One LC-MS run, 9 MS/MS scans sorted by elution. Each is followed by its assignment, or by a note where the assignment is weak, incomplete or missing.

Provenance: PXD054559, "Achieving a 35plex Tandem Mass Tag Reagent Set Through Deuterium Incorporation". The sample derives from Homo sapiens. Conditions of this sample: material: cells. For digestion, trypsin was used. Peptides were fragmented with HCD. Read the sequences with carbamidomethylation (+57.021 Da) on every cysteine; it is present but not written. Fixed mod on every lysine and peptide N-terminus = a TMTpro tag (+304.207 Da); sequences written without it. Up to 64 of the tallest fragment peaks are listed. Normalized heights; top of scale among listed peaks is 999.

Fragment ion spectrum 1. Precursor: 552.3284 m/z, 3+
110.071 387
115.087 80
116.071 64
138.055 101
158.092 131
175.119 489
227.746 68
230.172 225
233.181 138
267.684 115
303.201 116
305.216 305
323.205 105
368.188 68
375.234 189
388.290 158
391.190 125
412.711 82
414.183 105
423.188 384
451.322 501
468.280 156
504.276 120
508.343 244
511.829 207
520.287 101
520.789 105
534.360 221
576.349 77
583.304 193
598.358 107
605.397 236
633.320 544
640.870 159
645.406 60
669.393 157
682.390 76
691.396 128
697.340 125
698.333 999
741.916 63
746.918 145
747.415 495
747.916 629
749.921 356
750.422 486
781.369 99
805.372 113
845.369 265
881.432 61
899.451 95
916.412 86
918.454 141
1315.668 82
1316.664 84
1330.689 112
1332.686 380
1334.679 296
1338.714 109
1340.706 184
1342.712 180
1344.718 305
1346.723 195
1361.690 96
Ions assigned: -
Suggested sequence: unknown

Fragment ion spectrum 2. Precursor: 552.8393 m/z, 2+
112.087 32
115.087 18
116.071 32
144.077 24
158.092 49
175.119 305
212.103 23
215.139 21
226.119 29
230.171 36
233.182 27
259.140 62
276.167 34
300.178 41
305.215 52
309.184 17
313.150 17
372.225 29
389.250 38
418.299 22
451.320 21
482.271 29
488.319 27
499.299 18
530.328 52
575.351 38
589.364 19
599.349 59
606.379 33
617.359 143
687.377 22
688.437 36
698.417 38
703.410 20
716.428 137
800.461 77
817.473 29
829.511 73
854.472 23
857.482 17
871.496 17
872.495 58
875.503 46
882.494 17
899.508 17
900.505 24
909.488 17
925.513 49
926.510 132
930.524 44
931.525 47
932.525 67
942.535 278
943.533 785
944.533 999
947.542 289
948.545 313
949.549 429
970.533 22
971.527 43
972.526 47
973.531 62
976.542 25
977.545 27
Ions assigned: 112.09 is Imm-R-17; 158.09 is y1-17; 175.12 is y1; 259.14 is y2-17; 276.17 is y2; 305.22 is whole tag; 372.23 is y3-17; 389.25 is y3; 488.32 is y4; 530.33 is b2; 575.35 is y5; 589.36 is a3; 599.35 is b3-18; 617.36 is b3; 688.44 is a4; 698.42 is b4-18; 703.41 is y6; 716.43 is b4; 829.51 is b5
Suggested sequence: PQSVLTR
Confidence: high

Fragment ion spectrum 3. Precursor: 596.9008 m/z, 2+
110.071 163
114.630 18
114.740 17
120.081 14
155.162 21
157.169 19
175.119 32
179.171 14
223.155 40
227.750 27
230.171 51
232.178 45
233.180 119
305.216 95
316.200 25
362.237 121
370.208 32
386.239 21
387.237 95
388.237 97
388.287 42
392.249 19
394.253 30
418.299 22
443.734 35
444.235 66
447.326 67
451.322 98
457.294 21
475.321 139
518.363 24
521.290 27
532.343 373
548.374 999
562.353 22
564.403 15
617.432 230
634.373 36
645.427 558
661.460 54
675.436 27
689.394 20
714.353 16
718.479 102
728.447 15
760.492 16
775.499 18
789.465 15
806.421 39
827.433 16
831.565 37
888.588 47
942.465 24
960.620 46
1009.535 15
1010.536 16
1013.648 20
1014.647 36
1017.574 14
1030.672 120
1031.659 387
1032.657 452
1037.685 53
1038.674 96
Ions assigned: -
Suggested sequence: none found

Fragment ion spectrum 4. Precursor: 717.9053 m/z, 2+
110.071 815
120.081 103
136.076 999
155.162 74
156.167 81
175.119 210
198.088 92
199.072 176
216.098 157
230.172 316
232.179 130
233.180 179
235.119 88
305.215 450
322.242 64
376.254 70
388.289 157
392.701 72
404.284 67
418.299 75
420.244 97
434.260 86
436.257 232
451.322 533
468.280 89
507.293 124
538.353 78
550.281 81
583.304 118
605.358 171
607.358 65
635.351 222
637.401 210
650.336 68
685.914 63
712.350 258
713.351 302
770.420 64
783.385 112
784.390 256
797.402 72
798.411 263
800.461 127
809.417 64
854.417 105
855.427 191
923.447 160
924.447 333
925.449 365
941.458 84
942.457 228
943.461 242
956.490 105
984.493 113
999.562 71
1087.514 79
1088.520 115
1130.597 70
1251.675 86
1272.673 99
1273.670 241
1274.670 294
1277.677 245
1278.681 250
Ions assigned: 120.08 is Imm-F; 305.22 is whole tag; 436.26 is b1; 451.32 is y1; 507.29 is b2; 637.40 is y2; 770.42 is a5; 798.41 is b5; 984.49 is b6; 999.56 is y6
Suggested sequence: MASFGWK
Confidence: low

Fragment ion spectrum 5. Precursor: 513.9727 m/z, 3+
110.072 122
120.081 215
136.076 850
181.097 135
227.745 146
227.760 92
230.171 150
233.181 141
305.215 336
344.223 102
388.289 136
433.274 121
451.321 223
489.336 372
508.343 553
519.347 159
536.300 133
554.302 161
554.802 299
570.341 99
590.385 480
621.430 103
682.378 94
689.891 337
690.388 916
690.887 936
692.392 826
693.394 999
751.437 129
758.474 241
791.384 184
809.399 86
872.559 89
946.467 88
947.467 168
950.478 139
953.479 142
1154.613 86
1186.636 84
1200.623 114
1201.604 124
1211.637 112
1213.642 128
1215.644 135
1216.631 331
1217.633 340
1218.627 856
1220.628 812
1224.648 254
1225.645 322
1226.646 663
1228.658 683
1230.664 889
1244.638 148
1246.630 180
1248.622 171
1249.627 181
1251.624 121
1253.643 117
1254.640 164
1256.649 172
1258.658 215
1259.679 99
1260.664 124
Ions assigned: -
Suggested sequence: no confident match

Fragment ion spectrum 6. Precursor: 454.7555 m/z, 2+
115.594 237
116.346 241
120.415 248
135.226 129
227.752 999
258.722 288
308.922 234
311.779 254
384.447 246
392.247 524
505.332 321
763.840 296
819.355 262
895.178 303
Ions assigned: -
Suggested sequence: no peptide assigned

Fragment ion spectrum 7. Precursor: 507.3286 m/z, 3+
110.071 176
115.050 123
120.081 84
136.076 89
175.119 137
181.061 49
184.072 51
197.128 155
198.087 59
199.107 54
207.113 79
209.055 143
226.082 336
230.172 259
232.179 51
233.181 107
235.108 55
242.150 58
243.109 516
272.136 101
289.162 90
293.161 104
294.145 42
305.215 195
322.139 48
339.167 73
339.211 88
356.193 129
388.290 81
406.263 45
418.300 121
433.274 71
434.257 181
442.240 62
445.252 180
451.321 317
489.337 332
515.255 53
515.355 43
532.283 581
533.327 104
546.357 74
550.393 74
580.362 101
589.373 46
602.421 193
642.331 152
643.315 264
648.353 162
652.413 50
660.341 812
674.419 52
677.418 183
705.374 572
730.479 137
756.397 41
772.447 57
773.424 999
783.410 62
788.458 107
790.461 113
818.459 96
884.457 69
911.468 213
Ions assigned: 305.22 is whole tag; 339.21 is y3(2+); 418.30 is b1; 451.32 is y1; 489.34 is b2; 580.36 is y2; 602.42 is b3; 677.42 is y3; 730.48 is b4
Suggested sequence: LAIQLPEK
Confidence: high

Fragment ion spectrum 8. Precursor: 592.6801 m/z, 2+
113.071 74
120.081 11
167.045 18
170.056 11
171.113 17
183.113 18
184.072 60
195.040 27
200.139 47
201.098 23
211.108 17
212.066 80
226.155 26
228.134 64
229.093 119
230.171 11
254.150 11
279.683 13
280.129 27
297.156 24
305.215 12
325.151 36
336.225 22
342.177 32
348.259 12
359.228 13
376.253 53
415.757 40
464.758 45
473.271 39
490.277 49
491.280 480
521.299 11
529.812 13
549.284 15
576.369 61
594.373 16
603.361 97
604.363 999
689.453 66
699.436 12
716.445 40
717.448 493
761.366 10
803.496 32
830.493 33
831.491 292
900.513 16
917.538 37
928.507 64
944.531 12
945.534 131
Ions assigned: -
Suggested sequence: no reliable match

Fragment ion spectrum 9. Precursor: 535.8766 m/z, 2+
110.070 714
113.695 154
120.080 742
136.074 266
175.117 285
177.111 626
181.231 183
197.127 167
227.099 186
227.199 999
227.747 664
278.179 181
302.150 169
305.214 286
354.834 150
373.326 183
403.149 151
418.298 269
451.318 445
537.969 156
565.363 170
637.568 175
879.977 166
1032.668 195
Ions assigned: -
Suggested sequence: no peptide assigned